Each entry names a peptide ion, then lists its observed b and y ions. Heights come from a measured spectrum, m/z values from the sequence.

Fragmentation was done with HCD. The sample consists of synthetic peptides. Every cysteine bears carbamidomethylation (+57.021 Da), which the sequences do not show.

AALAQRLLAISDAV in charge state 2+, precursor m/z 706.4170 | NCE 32
118.086	11.0 = y1
143.081	8.0 = b2
189.123	50.0 = y2
256.166	20.0 = b3
304.150	6.0 = y3
327.203	7.0 = b4
362.727	8.0 = b7^2
391.182	15.0 = y4
419.269	20.0 = b8^2
454.787	29.0 = b9^2
504.266	5.0 = y5
511.329	8.0 = b10^2
554.846	3.0 = b11^2
575.304	4.0 = y6
611.362	11.0 = b6
612.359	4.0 = b12^2
724.446	18.0 = b7
837.531	65.0 = b8
908.568	100.0 = b9
957.573	4.0 = y9
1021.652	71.0 = b10
1085.631	6.0 = y10
1108.684	12.0 = b11
1156.668	7.0 = y11
1223.711	26.0 = b12
1269.753	2.0 = y12
1294.748	5.0 = b13

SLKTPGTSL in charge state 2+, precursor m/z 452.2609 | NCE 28
132.102	30.0 = y1
201.123	27.0 = b2
219.134	45.0 = y2
329.218	4.0 = b3
343.198	3.0 = b7^2
386.714	3.0 = b8^2
408.745	2.0 = y8^2
430.266	12.0 = b4
474.256	37.0 = y5
575.304	11.0 = y6
584.340	7.0 = b6
685.388	30.0 = b7
703.398	100.0 = y7
772.420	15.0 = b8
816.483	2.0 = y8

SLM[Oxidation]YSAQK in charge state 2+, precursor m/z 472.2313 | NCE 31
147.113	24.0 = y1
201.123	40.0 = b2
275.171	15.0 = y2
346.208	19.0 = y3
348.159	12.0 = b3
372.173	13.0 = y6^2
428.715	7.0 = y7^2
433.241	38.0 = y4
596.304	78.0 = y5
598.254	1.0 = b5
743.339	100.0 = y6

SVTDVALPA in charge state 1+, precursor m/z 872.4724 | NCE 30
187.108	100.0 = y2
288.155	20.3 = b3
300.192	29.0 = y3
403.182	60.9 = b4
502.251	50.7 = b5
573.288	78.3 = b6
686.372	18.8 = y7

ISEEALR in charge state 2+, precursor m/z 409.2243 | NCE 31
175.119	13.0 = y1
201.123	7.0 = b2
288.203	2.0 = y2
359.240	13.0 = y3
488.283	19.0 = y4
617.325	35.0 = y5
704.357	100.0 = y6

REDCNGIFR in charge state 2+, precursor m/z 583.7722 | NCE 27
175.119	58.0 = y1
286.151	12.0 = b2
322.187	5.0 = y2
366.640	5.0 = b6^2
401.178	100.0 = b3
492.293	7.0 = y4
606.336	4.0 = y5
675.252	7.0 = b5
732.273	18.0 = b6
766.366	81.0 = y6
845.357	49.0 = b7
881.393	18.0 = y7
992.425	35.0 = b8
1010.436	24.0 = y8

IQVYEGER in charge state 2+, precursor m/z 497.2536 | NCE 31
175.119	5.0 = y1
242.150	38.0 = b2
327.148	2.0 = y5^2
341.218	5.0 = b3
361.183	13.0 = y3
490.226	9.0 = y4
653.289	42.0 = y5
752.357	100.0 = y6
880.416	16.0 = y7

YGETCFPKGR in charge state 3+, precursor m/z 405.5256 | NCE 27
175.119	6.0 = y1
221.092	8.0 = b2
229.148	3.0 = y4^2
232.140	5.0 = y2
302.682	3.0 = y5^2
360.235	3.0 = y3
382.697	12.0 = y6^2
433.221	39.0 = y7^2
457.288	43.0 = y4
497.742	16.0 = y8^2
526.253	100.0 = y9^2
604.357	20.0 = y5
764.387	11.0 = y6
865.435	8.0 = y7

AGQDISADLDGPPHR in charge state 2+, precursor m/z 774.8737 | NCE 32
129.066	6.0 = b2
175.119	11.0 = y1
257.124	15.0 = b3
312.178	2.0 = y2
372.151	51.0 = b4
409.231	5.0 = y3
485.235	7.0 = b5
489.244	3.0 = y9^2
506.283	16.0 = y4
532.760	1.0 = y10^2
563.305	84.0 = y5
572.267	4.0 = b6
589.302	2.0 = y11^2
643.305	2.0 = b7
678.332	16.0 = y6
710.844	2.0 = y13^2
739.355	3.0 = y14^2
758.332	2.0 = b8
791.416	22.0 = y7
871.416	1.0 = b9
906.443	25.0 = y8
977.480	31.0 = y9
1064.512	100.0 = y10
1177.596	17.0 = y11
1292.623	17.0 = y12

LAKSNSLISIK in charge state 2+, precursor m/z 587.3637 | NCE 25
147.113	14.3 = y1
185.128	8.2 = b2
260.197	4.1 = y2
313.223	4.1 = b3
347.229	14.3 = y3
400.255	4.1 = b4
495.303	100.0 = y9^2
530.822	44.9 = y10^2
660.429	2.0 = y6
774.472	14.3 = y7
827.499	8.2 = b8
861.504	59.2 = y8
914.531	6.1 = b9
989.599	20.4 = y9
1027.615	2.0 = b10